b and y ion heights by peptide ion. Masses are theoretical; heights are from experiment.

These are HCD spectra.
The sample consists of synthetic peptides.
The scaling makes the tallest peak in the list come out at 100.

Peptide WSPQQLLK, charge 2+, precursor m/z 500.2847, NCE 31
<pre>
147.1128	15 (y1+)
260.1969	10 (y2+)
274.1186	16 (b2+)
363.7291	61 (y6++)
373.2809	5 (y3+)
407.2451	2 (y7++)
499.2299	3 (b4+)
501.3395	9 (y4+)
629.3981	9 (y5+)
726.4509	100 (y6+)
813.4828	29 (y7+)
</pre>

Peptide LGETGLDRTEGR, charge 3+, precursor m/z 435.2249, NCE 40
<pre>
171.1128	21 (b2+)
175.1190	100 (y1+)
181.0951	6 (y3++)
232.1404	27 (y2+)
300.1554	6 (b3+)
309.6695	25 (y5++)
452.2358	23 (y8++)
462.2307	10 (y4+)
502.7596	45 (y9++)
567.2809	10 (y10++)
595.7916	66 (y11++)
</pre>

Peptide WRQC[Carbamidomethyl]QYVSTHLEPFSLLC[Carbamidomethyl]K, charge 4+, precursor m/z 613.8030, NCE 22
<pre>
147.1128	9 (y1+)
267.1594	4 (y4++)
307.1435	5 (y2+)
310.6754	5 (y5++)
316.1421	5 (b4++)
380.1714	20 (b5++)
420.2275	11 (y3+)
432.7360	28 (y7++)
461.7031	29 (b6++)
511.2373	13 (b7++)
530.2490	25 (b12+++)
533.3116	11 (y4+)
562.6000	11 (b13+++)
620.3436	33 (y5+)
622.3288	12 (y10++)
640.6334	6 (b15+++)
716.3687	79 (y12++)
756.0417	7 (y18+++)
759.3355	11 (b5+)
765.9029	100 (y13++)
767.4120	10 (y6+)
794.8699	60 (b12++)
843.3963	17 (b13++)
847.4346	73 (y14++)
864.4648	29 (y7+)
922.3988	11 (b6+)
960.4465	10 (b15++)
993.5074	6 (y8+)
</pre>

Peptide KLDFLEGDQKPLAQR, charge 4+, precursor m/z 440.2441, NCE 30
<pre>
175.1190	10 (y1+)
242.1863	2 (b2+)
292.6794	5 (y5++)
303.1775	8 (y2+)
319.1822	1 (y8+++)
338.1893	1 (y9+++)
356.7269	10 (y6++)
357.2133	9 (b3+)
374.2146	17 (y3+)
420.7561	13 (y7++)
478.2696	6 (y8++)
504.2816	62 (b4+)
506.7803	66 (y9++)
571.3016	46 (y10++)
584.3515	100 (y5+)
587.8088	1 (b10++)
617.3657	30 (b5+)
636.3351	1 (b11++)
712.4464	9 (y6+)
746.4083	2 (b6+)
840.5050	1 (y7+)
</pre>

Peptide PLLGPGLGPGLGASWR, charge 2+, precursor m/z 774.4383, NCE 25
<pre>
175.1190	10 (y1+)
211.1441	62 (b2+)
324.2282	39 (b3+)
361.1983	3 (y2+)
381.2496	39 (b4+)
448.2303	7 (y3+)
478.3024	4 (b5+)
519.2674	5 (y4+)
535.3239	10 (b6+)
576.2889	16 (y5+)
584.3171	52 (y12++)
612.8278	64 (y13++)
648.4079	51 (b7+)
669.3699	79 (y14++)
689.3729	6 (y6+)
705.4294	17 (b8+)
725.9119	14 (y15++)
746.3944	6 (y7+)
843.4471	44 (y8+)
900.4686	100 (y9+)
972.5877	6 (b11+)
1013.5527	10 (y10+)
1070.5741	5 (y11+)
1167.6270	55 (y12+)
1224.6484	61 (y13+)
1337.7324	18 (y14+)
</pre>

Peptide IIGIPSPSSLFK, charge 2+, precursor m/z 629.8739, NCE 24
<pre>
147.1128	1 (y1+)
227.1754	15 (b2+)
284.1969	31 (b3+)
294.1812	1 (y2+)
397.2809	17 (b4+)
431.7371	5 (y8++)
488.2791	1 (y9++)
494.3337	1 (b5+)
516.7899	1 (y10++)
573.3319	1 (y11++)
678.3821	2 (y6+)
765.4141	1 (y7+)
852.4825	16 (b9+)
862.4669	100 (y8+)
965.5666	19 (b10+)
975.5510	1 (y9+)
1032.5724	23 (y10+)
1112.6350	2 (b11+)
1145.6565	1 (y11+)
</pre>